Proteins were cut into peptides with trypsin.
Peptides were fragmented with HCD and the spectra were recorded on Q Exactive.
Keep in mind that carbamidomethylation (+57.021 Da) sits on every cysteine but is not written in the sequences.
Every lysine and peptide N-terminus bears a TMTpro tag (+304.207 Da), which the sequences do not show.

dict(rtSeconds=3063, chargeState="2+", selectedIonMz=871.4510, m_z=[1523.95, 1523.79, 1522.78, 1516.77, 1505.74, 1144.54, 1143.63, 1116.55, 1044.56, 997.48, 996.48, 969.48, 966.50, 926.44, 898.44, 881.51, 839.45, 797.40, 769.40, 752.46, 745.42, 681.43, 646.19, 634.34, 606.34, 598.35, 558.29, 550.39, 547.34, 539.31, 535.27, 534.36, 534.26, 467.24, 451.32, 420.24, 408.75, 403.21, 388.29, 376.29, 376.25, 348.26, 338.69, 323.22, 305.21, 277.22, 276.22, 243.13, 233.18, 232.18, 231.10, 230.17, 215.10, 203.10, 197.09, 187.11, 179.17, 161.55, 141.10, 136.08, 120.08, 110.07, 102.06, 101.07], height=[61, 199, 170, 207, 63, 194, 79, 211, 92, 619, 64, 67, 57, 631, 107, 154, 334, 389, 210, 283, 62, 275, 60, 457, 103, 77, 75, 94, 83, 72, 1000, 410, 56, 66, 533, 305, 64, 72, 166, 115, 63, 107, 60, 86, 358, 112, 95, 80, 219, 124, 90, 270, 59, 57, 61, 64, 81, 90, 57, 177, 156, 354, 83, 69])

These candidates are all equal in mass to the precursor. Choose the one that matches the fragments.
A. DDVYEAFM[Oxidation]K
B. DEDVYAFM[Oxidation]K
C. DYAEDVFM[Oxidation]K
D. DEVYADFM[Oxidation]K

A
b and y ions matched in the spectrum: 10 for A, 7 for B, 6 for C and 6 for D.

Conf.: 99%
Fragment assignments:
102.06	immonium E
120.08	immonium F
136.08	immonium Y
187.11	internal DV-CO
215.10	internal DV
305.21	tag ion
420.24	b1
451.32	y1
534.36	y2-CH4SO
535.27	b2
598.35	y2
606.34	a3
634.34	b3
681.43	y3-CH4SO
745.42	y3
752.46	y4-CH4SO
769.40	a4
797.40	b4
839.45	prec-CH4SO(2+)
881.51	y5-CH4SO
898.44	a5
926.44	b5
969.48	a6
997.48	b6
1044.56	y6-CH4SO
1116.55	a7
1143.63	y7-CH4SO
1144.54	b7